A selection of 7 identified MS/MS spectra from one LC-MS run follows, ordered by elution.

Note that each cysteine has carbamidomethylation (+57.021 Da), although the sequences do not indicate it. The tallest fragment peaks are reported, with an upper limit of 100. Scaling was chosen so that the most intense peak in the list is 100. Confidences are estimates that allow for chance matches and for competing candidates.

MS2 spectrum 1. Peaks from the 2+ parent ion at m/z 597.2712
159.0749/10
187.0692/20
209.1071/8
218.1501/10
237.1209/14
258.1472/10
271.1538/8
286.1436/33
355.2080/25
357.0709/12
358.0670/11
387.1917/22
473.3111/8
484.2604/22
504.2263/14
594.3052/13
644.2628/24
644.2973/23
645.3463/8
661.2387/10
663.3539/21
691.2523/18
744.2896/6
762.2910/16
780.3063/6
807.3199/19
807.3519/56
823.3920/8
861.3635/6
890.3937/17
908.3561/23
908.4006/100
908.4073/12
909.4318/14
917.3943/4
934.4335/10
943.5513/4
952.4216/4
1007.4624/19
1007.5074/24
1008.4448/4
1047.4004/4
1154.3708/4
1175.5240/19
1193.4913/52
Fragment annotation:
218.1501	y(2)
355.2080	y(3)
484.2604	y(4)
807.3519	y(6)
908.4006	y(7)
1007.4624	y(8)
504.2263	y(8)^2
187.0692	b(2)
286.1436	b(3)
387.1917	b(4)
1047.4004	b(9)
890.3937	y(7)-H2O
159.0749	a(2)
258.1472	a(3)
First choice: DAVTYCEHAK - 99%
Mods: only the fixed ones
Molecular formula: C50H76N14O18S
Intensity explained: 47%
Bond coverage: 7 of 9

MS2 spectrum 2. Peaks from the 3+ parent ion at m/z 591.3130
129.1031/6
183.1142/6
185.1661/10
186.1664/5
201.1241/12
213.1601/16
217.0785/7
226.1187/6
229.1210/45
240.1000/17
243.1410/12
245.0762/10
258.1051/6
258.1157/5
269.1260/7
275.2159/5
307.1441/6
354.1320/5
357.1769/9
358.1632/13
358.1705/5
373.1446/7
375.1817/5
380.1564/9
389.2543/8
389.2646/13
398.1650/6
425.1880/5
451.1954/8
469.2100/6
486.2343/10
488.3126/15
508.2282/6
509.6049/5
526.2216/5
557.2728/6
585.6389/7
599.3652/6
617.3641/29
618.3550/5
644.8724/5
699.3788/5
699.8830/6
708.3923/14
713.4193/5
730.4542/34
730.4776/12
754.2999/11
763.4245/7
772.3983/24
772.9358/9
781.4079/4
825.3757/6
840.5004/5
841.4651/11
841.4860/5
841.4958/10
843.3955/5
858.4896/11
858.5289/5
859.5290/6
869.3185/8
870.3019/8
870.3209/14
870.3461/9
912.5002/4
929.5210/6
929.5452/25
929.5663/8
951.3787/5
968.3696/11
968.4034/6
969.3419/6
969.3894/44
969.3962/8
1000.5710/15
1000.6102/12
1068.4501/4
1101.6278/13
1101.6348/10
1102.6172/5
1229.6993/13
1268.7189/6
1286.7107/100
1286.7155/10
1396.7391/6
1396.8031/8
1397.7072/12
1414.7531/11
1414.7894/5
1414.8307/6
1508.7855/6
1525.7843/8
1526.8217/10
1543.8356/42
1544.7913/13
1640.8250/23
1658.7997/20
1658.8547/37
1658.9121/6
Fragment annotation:
389.2543	y(3)
488.3126	y(4)
617.3641	y(5)
730.4542	y(6)
858.4896	y(7)
929.5452	y(8)
1000.5710	y(9)
1101.6278	y(10)
1229.6993	y(12)
1286.7107	y(13)
1414.7531	y(14)
1543.8356	y(15)
772.3983	y(15)^2
1658.8547	y(16)
229.1210	b(2)
358.1632	b(3)
843.3955	b(9)
129.1031	y(1)-H2O
713.4193	y(6)-NH3
840.5004	y(7)-H2O
841.4860	y(7)-NH3
912.5002	y(8)-NH3
1268.7189	y(13)-H2O
1396.7391	y(14)-H2O
699.3788	y(14)-NH3^2
1525.7843	y(15)-H2O
1640.8250	y(16)-H2O
526.2216	b(5)-NH3
825.3757	b(9)-H2O
201.1241	a(2)
585.6389	p-NH3^3
245.0762	internal DE
699.8830	y(14)-NH3^2 13C
First choice: LDEQGGATAAQIEVNKK - 99%
Mods: none
Molecular formula: C74H126N22O28
Intensity explained: 49%
Bond coverage: 13 of 16

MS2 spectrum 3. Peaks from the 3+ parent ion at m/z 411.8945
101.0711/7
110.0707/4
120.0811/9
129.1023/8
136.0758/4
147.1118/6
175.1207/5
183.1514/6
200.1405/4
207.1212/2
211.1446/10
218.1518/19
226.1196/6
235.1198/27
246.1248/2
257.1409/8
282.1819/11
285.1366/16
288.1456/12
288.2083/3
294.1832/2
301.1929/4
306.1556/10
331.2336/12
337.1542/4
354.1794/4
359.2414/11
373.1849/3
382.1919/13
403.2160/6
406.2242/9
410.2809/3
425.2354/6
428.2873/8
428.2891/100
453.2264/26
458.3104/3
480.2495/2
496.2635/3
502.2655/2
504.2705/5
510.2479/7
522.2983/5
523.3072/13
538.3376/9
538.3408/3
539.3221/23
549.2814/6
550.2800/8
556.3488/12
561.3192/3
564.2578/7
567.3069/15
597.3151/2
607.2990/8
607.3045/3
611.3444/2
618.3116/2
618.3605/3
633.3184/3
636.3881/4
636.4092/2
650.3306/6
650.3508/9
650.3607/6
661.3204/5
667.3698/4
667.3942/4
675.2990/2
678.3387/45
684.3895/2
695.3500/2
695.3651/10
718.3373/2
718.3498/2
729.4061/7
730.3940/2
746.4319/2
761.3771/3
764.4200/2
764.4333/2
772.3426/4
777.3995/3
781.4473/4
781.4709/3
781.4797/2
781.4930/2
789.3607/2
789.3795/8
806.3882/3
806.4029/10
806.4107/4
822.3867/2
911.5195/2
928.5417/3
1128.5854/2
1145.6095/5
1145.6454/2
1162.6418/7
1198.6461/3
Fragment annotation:
147.1118	y(1)
218.1518	y(2)
331.2336	y(3)
428.2873	y(4)
556.3488	y(5)
781.4473	y(7)
928.5417	y(8)
1162.6418	y(10)
306.1556	b(3)
453.2264	b(4)
550.2800	b(5)
678.3387	b(6)
806.3882	b(7)
129.1023	y(1)-H2O
200.1405	y(2)-H2O
410.2809	y(4)-H2O
539.3221	y(5)-NH3
667.3698	y(6)-NH3
764.4333	y(7)-NH3
1145.6095	y(10)-NH3
288.1456	b(3)-H2O
661.3204	b(6)-NH3
789.3607	b(7)-NH3
406.2242	p-NH3^3
282.1819	internal PLA
354.1794	internal PQQ
382.1919	internal PHF
510.2479	internal HFPQ
607.2990	internal PHFPQ
101.0711	imm Q
110.0707	imm H
120.0811	imm F
First choice: APHFPQQPLAK - 99%
Mods: none
Molecular formula: C58H88N16O14
Intensity explained: 41%
Bond coverage: 9 of 10

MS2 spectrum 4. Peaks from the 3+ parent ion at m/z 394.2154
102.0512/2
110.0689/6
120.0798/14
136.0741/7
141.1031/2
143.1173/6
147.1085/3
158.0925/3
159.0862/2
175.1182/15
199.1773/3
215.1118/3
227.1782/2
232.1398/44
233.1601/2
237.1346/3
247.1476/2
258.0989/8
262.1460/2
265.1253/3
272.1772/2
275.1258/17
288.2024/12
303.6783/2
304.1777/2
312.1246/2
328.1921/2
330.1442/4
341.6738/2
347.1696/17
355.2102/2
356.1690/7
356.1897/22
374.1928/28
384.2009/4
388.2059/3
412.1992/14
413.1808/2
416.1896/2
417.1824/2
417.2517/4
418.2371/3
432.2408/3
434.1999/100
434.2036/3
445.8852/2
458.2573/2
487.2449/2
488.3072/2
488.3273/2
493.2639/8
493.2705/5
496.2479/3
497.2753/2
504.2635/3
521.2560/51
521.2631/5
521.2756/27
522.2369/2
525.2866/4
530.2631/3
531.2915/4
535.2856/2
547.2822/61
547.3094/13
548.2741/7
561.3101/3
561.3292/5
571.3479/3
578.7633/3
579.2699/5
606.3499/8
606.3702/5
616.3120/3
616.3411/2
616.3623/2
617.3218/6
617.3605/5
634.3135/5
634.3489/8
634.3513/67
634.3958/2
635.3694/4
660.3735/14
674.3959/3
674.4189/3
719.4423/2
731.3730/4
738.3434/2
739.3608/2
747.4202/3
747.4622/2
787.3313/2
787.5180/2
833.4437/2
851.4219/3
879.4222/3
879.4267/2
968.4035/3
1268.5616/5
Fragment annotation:
175.1182	y(1)
232.1398	y(2)
347.1696	y(3)
434.1999	y(4)
547.2822	y(5)
660.3735	y(6)
275.1258	b(2)
374.1928	b(3)
521.2631	b(4)
634.3489	b(5)
747.4202	b(6)
158.0925	y(1)-NH3
215.1118	y(2)-NH3
330.1442	y(3)-NH3
416.1896	y(4)-H2O
530.2631	y(5)-NH3
356.1897	b(3)-H2O
616.3411	b(5)-H2O
493.2705	a(4)
606.3499	a(5)
388.2059	p-H2O^3
237.1346	internal HV
384.2009	internal HVF
110.0689	imm H
120.0798	imm F
First choice: HHVFLLSDGR - 99%
Mods: none
Molecular formula: C53H81N17O14
Intensity explained: 49%
Bond coverage: 8 of 9

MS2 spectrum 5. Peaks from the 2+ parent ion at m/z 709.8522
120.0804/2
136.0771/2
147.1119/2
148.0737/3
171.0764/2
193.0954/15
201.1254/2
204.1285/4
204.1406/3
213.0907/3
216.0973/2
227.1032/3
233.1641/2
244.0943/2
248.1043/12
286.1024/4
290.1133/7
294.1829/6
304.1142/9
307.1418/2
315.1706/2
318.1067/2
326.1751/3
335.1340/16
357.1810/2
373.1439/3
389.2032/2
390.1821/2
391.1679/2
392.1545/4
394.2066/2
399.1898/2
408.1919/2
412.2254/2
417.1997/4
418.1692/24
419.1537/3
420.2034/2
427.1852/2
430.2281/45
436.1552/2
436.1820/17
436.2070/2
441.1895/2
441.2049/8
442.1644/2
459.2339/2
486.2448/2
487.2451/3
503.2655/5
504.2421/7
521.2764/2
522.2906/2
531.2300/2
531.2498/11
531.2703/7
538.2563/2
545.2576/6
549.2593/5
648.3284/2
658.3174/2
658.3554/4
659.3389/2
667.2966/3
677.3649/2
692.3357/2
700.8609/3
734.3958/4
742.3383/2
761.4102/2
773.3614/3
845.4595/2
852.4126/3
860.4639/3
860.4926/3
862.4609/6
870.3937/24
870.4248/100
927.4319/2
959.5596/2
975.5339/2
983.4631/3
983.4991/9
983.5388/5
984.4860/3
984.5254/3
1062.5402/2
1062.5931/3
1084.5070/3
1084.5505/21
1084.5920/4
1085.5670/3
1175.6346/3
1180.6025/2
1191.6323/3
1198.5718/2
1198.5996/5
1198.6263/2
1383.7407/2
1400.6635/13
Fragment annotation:
147.1119	y(1)
420.2034	y(4)
648.3284	y(6)
761.4102	y(7)
860.4639	y(8)
959.5596	y(9)
1175.6346	y(11)
244.0943	b(2)
658.3174	b(6)
522.2906	y(10)-NH3^2
442.1644	b(4)-H2O
1198.5718	b(11)-NH3
216.0973	a(2)
700.8609	p-H2O^2
First choice: NEDTVVIDIESGK - 90%
Mods: none
Molecular formula: C59H99N15O25
Intensity explained: 5%
Bond coverage: 7 of 12

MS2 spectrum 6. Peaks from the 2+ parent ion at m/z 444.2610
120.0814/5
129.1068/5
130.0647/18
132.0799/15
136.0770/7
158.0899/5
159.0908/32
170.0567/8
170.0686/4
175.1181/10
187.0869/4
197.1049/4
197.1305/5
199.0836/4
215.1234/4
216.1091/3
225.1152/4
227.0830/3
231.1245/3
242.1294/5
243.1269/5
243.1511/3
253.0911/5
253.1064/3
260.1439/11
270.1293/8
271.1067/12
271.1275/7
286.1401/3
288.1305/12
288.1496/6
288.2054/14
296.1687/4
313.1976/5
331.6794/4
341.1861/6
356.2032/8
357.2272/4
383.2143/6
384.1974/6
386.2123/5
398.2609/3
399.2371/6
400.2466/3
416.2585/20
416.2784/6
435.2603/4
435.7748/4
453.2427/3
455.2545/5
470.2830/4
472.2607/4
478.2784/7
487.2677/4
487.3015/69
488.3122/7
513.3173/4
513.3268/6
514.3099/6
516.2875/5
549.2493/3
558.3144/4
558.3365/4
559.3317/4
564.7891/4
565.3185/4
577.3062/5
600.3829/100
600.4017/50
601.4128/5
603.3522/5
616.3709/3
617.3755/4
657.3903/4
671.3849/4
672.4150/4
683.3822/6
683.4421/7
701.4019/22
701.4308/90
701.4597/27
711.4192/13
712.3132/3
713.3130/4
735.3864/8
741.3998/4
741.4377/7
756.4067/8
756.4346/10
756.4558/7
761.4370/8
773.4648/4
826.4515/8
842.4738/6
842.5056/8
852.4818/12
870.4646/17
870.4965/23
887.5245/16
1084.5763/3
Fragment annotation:
175.1181	y(1)
288.2054	y(2)
416.2585	y(3)
487.3015	y(4)
600.3829	y(5)
701.4308	y(6)
288.1305	b(2)
472.2607	b(4)
158.0899	y(1)-NH3
399.2371	y(3)-NH3
383.2143	b(3)-H2O
260.1439	a(2)
435.2603	p-H2O^2
159.0908	imm W
First choice: WTLAQLR - 99%
Mods: none
Molecular formula: C41H66N12O10
Intensity explained: 39%
Bond coverage: 6 of 6

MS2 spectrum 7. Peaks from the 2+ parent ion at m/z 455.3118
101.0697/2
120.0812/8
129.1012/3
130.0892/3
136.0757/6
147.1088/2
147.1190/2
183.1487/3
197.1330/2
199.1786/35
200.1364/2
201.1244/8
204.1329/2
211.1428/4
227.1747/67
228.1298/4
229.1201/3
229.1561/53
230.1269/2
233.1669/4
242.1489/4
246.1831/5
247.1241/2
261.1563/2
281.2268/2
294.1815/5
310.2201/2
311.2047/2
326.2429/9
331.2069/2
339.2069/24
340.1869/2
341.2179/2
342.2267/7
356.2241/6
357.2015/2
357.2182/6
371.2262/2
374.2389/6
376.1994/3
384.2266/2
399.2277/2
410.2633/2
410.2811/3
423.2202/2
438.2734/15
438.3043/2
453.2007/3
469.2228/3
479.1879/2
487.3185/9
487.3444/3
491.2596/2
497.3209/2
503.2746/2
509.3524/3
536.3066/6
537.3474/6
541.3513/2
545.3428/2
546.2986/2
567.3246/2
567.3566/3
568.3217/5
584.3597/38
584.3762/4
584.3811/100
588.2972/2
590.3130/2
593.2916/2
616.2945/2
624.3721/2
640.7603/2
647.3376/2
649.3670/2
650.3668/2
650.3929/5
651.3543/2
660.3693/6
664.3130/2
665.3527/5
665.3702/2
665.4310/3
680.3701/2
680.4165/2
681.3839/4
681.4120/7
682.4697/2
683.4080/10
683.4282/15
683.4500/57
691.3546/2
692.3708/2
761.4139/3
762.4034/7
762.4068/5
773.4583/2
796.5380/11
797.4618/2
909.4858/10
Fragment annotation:
246.1831	y(2)
374.2389	y(3)
487.3185	y(4)
584.3762	y(5)
683.4500	y(6)
342.2267	y(6)^2
796.5380	y(7)
227.1747	b(2)
326.2429	b(3)
129.1012	y(1)-H2O
229.1561	y(2)-NH3
357.2182	y(3)-NH3
567.3566	y(5)-NH3
199.1786	a(2)
341.2179	internal LQV
438.2734	internal VPLQ
101.0697	imm Q
First choice: LLVPLQVK - 99%
Mods: none
Molecular formula: C44H80N10O10
Intensity explained: 41%
Bond coverage: 6 of 7

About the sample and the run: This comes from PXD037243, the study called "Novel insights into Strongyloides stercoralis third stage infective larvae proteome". Sample organism: Strongyloides stercoralis. The study characterises the proteome of Strongyloides stercoralis infective third-stage larvae (iL3) cultured from the stool of an infected person. Identified proteins were annotated by GO and InterPro terms and screened for low homology and predicted B-cell epitopes to propose serodiagnostic candidates. There is no comparison between conditions. Sample details: material: infective third-stage larvae (iL3); time: 3 days agar plate culture; extract: RapiGest SF in TEAB lysate, tryptic digest. Proteolysis was carried out with trypsin. Tandem mass spectra were obtained on TripleTOF 5600.